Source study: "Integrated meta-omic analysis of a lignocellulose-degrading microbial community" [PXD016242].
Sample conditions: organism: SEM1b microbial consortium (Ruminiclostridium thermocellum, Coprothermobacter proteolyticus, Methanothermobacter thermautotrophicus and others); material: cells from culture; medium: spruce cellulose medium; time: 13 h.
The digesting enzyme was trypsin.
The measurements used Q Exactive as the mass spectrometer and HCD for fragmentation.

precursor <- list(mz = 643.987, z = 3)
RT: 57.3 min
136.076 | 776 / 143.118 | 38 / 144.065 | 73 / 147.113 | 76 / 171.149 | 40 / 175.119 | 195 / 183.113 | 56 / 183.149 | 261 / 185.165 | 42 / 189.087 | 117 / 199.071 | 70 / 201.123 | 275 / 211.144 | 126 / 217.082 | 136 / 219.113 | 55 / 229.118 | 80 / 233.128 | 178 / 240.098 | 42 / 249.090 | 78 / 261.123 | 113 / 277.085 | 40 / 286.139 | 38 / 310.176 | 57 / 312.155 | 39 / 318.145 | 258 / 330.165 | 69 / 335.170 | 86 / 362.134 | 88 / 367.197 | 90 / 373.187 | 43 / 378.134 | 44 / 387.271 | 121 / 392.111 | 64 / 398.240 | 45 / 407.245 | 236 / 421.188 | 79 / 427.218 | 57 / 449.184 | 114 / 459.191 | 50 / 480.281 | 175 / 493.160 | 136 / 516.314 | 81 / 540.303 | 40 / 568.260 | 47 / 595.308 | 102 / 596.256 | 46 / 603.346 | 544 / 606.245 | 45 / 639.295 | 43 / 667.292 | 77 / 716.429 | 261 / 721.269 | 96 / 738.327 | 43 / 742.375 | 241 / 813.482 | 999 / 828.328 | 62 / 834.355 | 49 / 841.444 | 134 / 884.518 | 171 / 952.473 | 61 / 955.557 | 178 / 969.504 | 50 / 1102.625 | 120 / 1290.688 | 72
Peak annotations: {"y1 +R": 175.119, "y3 +IV": 387.271, "y4 +E": 516.314, "y5 +S": 603.346, "y6 +L": 716.429, "y7 +P": 813.482, "y7++": 407.245, "y8 +A": 884.518, "y9 +A": 955.557, "y10 +F": 1102.625, "y12 +GM": 1290.688, "b2 +DT": 217.082, "b7": 828.328, "y7-H2O++": 398.240, "b2-H2O": 199.071, "b3-H2O": 362.134, "b4-H2O": 459.191, "a2": 189.087, "int LS-H2O": 183.113, "int PL-CO": 183.149, "int LS": 201.123, "int PL": 211.144, "int FA": 219.113, "int YP-CO": 233.128, "int YP": 261.123, "int LSE-H2O": 312.155, "int PYG": 318.145, "int LSE": 330.165, "int MFAA": 421.188, "int PLSE": 427.218, "int PYGM": 449.184, "int PLSEI": 540.303, "int PYGMF": 596.256, "int PYGMFA": 667.292, "Imm-Y": 136.076}
Sequence: DTYPYGMFAAPLSEIVR
P(correct): 99%
Modified residues: none
Elemental formula: C89H132N20O26S
Monoisotopic mass: 1928.9342 Da
Backbone bonds with an ion: 11 of 16
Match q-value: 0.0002
From protein: Phenylacetate-coenzyme A ligase (Cthe_0615, A3DD21)
Position in protein: 71-87
Organism: Acetivibrio thermocellus
Precursor neutral mass: 1928.939 Da
Residues the ladder does not order: D1-T2, Y3-Y5, G6-M7, I15-V16